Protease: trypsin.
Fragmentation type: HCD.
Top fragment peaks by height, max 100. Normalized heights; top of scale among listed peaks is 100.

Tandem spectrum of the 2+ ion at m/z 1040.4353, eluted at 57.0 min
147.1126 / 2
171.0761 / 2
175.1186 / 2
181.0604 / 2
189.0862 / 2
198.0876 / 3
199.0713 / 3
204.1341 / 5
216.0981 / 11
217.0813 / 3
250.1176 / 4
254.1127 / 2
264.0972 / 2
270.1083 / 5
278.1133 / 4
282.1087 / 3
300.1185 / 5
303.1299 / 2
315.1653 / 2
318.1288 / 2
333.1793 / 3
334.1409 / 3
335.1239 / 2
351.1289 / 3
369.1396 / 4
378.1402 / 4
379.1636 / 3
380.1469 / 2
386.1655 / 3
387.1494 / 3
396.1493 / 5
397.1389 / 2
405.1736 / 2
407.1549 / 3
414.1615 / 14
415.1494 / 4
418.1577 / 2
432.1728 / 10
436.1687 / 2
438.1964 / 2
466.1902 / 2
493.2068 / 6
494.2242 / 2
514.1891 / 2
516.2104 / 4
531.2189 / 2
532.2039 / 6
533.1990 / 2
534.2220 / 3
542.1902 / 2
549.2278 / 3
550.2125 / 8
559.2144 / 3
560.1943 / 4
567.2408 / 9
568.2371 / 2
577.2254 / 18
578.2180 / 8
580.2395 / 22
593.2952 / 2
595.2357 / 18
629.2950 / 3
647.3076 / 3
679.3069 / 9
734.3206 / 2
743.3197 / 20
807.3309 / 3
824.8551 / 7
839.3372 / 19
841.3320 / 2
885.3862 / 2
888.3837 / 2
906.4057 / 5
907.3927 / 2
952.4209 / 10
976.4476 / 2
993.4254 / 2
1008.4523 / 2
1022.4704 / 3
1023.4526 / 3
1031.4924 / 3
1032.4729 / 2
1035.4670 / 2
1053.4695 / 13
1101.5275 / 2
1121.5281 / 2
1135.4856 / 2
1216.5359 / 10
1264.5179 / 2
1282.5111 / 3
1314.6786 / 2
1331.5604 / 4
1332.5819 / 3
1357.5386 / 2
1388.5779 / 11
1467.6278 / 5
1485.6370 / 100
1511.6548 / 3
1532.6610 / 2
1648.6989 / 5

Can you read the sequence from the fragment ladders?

The precursor appears at m/z 1040.4353 with charge 2+; its neutral mass is 2078.856 Da.

y ions, from the C-terminus, starting at water plus a proton (19.018):
y1 147.1126: +128.0948 = K
y2 204.1341: +57.0215 = G
y3 333.1793: +129.0452 = E
y4 493.2068: +160.0275 = C(+57.02)
y5 580.2395: +87.0327 = S
y6 679.3069: +99.0674 = V
y7 839.3372: +160.0303 = C(+57.02)
y8 952.4209: +113.0837 = L/I
y9 1053.4695: +101.0486 = T
y10 1216.5359: +163.0664 = Y
y11 1331.5604: +115.0245 = D
y12 1388.5779: +57.0175 = G
y13 1485.6370: +97.0591 = P
y14 1648.6989: +163.0619 = Y
The gap from the last y ion to the whole peptide (MH+) is 431.16, which corresponds to an unread stretch

b ladder, starting at 1.007 for a proton, read from the N-terminus:
b2 217.0813: +216.0740 = tentatively D + T, or E + S, order unknown
b3 318.1288: +101.0475 = T
b4 432.1728: +114.0440 = N
b5 595.2357: +163.0629 = Y

These singly charged ions give only part of the sequence: [216.0740 Da]TNYPGDYTLC(+57.02)VSC(+57.02)EGK. L = Leu or Ile.

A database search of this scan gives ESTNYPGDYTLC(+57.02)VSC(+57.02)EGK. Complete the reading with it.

ES weighs 216.075, for the gap of 216.0740.
Whole peptide: calculated 2078.856 Da, measured 2078.856.

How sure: firm, 99%
Marked peaks: y(1)+ 147.1126 | a(2)+ 189.0862 | internal-TN-H2O 198.0876 | b(2)-H2O+ 199.0713 | y(2)+ 204.1341 | internal-TN 216.0981 | b(2)+ 217.0813 | internal-NY-CO 250.1176 | internal-PGD 270.1083 | internal-NY 278.1133 | b(3)-H2O+ 300.1185 | internal-STN 303.1299 | y(3)-H2O+ 315.1653 | b(3)+ 318.1288 | y(3)+ 333.1793 | internal-TNY 379.1636 | internal-DYT 380.1469 | b(4)-H2O+ 414.1615 | b(4)-NH3+ 415.1494 | b(4)+ 432.1728 | internal-STNY 466.1902 | y(4)+ 493.2068 | internal-PGDYT 534.2220 | a(5)+ 567.2408 | b(5)-H2O+ 577.2254 | y(5)+ 580.2395 | b(5)+ 595.2357 | internal-PGDYTL 647.3076 | y(6)+ 679.3069 | y(13)-H2O++ 734.3206 | y(13)++ 743.3197 | y(14)++ 824.8551 | y(7)+ 839.3372 | y(8)+ 952.4209 | y(9)-H2O+ 1035.4670 | y(9)+ 1053.4695 | y(10)+ 1216.5359 | y(11)+ 1331.5604 | y(12)+ 1388.5779 | y(13)-H2O+ 1467.6278 | y(13)+ 1485.6370 | y(14)+ 1648.6989